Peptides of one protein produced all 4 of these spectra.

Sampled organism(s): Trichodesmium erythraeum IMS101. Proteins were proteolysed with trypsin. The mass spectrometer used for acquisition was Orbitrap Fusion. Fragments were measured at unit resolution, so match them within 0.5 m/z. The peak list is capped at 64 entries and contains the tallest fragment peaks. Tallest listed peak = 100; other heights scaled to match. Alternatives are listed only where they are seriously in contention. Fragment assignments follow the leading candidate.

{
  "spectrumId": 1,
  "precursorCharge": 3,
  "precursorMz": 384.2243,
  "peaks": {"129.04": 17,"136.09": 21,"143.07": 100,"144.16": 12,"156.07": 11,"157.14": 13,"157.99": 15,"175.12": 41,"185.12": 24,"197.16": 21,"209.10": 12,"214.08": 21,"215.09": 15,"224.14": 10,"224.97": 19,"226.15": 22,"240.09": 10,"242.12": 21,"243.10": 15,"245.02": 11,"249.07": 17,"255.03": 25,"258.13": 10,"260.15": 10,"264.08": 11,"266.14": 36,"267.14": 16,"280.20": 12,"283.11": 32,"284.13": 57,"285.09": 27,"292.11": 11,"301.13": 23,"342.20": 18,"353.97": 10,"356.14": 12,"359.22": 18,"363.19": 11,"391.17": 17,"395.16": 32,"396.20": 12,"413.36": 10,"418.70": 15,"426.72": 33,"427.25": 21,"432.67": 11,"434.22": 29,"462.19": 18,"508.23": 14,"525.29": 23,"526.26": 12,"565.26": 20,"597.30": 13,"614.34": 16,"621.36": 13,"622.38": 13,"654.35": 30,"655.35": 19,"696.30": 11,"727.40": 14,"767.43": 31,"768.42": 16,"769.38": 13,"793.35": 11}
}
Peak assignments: y(2) (284.13), y(4) (525.29), y(5) (654.35), y(6) (767.43), b(2) (143.07), b(3) (214.08), b(6) 2+ (249.07), y(1)-H2O (129.04), y(2)-H2O (266.14), y(3)-NH3 (395.16), y(4)-NH3 (508.23), b(9) 2+ or y(7) 2+ (434.22), y(3)-NH3 isotope (396.20), y(6) isotope (768.42)
Potential peptides:
- AAAAVLELQHK - 99%

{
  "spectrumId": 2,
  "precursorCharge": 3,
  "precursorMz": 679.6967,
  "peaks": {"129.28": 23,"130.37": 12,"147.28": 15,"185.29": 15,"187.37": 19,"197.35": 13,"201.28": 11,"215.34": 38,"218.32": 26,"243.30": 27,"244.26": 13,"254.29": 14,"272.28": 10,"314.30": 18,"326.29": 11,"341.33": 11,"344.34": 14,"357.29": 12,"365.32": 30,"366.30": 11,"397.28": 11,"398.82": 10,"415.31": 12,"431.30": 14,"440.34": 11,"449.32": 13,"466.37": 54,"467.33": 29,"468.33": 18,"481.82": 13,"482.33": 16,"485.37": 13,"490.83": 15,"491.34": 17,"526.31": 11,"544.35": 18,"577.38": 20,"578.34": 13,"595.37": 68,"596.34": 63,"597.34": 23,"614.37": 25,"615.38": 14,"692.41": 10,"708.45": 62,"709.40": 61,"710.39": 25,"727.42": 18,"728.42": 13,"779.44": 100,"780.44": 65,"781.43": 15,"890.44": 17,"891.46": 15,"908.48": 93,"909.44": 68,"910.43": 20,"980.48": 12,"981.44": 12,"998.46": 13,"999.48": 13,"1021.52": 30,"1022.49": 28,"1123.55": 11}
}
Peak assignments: y(1) (147.28), y(2) (218.32), y(3) (365.32), y(4) (466.37), y(5) (595.37), y(6) (708.45), y(7) (779.44), y(8) (908.48), y(9) (1021.52), b(4) (485.37), b(5) (614.37), b(6) (727.42), y(5)-H2O (577.38), b(4) 2+ or b(2) (243.30), y(7) isotope (780.44), y(8) isotope (909.44)
Potential peptides:
- EIKNEISTTLEAIETFAK - 99%

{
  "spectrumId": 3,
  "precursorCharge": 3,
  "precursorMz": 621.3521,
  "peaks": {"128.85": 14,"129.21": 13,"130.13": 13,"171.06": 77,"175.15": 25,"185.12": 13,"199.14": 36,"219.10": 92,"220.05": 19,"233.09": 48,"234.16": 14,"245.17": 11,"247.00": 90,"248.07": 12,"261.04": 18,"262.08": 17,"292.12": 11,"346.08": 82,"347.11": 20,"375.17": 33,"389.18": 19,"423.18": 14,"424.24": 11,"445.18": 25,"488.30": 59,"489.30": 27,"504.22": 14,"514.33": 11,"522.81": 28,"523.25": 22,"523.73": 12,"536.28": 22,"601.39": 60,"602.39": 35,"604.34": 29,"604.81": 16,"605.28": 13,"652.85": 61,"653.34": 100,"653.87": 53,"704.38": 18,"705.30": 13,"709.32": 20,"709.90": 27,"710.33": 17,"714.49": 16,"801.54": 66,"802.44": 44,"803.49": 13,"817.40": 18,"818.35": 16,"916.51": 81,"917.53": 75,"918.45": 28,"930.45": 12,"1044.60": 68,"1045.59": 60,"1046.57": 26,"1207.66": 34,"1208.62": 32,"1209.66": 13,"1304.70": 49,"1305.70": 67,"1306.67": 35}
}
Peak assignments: y(1) (175.15), y(2) (262.08), y(3) (375.17), y(4) (488.30), y(5) (601.39), y(6) (714.49), y(7) (801.54), y(8) (916.51), y(9) (1044.60), y(10) (1207.66), y(10) 2+ (604.34), y(11) (1304.70), y(11) 2+ (653.34), y(12) 2+ (709.90), b(2) (247.00), b(3) (346.08), b(4) (445.18), a(2) (219.10), y(7) isotope (802.44), y(10) isotope (1208.62)
Potential peptides:
- DMVVIPYKDSLLLLSR - 99%

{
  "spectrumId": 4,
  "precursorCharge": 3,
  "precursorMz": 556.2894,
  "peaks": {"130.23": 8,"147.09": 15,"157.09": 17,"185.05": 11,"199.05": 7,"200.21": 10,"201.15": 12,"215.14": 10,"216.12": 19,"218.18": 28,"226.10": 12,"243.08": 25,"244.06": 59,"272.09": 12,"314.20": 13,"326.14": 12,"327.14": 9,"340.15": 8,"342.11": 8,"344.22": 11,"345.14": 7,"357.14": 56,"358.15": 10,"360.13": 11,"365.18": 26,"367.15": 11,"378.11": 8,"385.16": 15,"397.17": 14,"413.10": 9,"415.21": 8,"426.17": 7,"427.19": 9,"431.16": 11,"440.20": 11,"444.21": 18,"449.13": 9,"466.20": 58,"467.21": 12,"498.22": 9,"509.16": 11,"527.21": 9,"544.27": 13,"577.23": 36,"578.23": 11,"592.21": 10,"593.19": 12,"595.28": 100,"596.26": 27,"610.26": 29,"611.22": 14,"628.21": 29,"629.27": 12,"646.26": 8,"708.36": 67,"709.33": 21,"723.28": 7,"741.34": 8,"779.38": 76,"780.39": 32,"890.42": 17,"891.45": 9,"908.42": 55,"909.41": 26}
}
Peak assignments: y(1) (147.09), y(2) (218.18), y(3) (365.18), y(4) (466.20), y(5) (595.28), y(6) (708.36), y(7) (779.38), y(8) (908.42), b(2) (244.06), b(3) (357.14), b(4) (444.21), b(6) (646.26), y(5)-H2O (577.23), b(3)-NH3 (340.15), b(4)-H2O (426.17), b(4)-NH3 (427.19), b(5)-H2O (527.21), b(6)-H2O (628.21), b(7)-H2O (741.34), a(2) (216.12), b(3) isotope (358.15), y(4) isotope (467.21), y(5) isotope (596.26), y(6) isotope (709.33), y(7) isotope (780.39), y(8) isotope (909.41)
Potential peptides:
- NEISTTLEAIETFAK - 99%

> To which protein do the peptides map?
Glucose-6-phosphate isomerase (pgi, Q10XI2).

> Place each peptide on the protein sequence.
EIKNEISTTLEAIETFAK (82-99), NEISTTLEAIETFAK (85-99), DMVVIPYKDSLLLLSR (299-314), AAAAVLELQHK (457-467).

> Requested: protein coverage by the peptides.
A total of 45 of 528 residues (9%).